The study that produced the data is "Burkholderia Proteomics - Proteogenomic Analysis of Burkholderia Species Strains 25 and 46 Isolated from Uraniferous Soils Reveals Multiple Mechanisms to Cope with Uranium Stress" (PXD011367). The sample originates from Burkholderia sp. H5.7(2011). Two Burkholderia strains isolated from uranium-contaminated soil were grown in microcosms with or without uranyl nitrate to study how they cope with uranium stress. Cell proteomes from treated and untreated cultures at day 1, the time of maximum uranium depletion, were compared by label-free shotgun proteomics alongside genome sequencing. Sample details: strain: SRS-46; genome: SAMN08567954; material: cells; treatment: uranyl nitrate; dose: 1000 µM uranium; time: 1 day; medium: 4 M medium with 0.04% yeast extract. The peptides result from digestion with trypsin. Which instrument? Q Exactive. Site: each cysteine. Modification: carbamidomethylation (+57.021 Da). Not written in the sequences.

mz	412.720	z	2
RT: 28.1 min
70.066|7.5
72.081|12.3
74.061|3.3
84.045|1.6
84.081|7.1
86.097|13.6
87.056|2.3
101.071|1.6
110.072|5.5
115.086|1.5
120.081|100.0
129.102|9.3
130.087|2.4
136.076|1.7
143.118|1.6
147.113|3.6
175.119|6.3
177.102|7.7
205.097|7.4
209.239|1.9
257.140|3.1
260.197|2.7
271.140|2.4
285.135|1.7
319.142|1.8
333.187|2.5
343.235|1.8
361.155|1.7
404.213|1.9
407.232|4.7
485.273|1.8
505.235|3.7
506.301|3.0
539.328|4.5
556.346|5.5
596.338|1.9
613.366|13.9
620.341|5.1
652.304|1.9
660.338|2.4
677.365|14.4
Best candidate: FGNVM[Oxidation]LK
How sure: 0.99
Mods: oxidation on M5
Molecular formula: C37H61N9O10S
Theoretical neutral mass: 823.4262 Da
Cleavages seen: 6 of 6
Ions assigned: 147.113 -> y1, 260.197 -> y2, 407.232 -> y3, 506.301 -> y4, 620.341 -> y5, 677.365 -> y6, 205.097 -> b2, 319.142 -> b3, 129.102 -> y1-H2O, 130.087 -> y1-NH3, 343.235 -> y3-CH4SO, 556.346 -> y5-CH4SO, 613.366 -> y6-CH4SO, 660.338 -> y6-NH3, 177.102 -> a2, 271.140 -> internal GNV, 361.155 -> internal NVM[Oxidation], 72.081 -> imm(V), 84.081 -> imm(K-NH3), 86.097 -> imm(L/I), 87.056 -> imm(N), 120.081 -> imm(F)
Probably mixed in: AAKDVVFGDSAR, 3+, precursor 412.55. Ions: 175.119 -> y1, 333.187 -> y3, 485.273 -> b5, 505.235 -> y5, 652.304 -> y6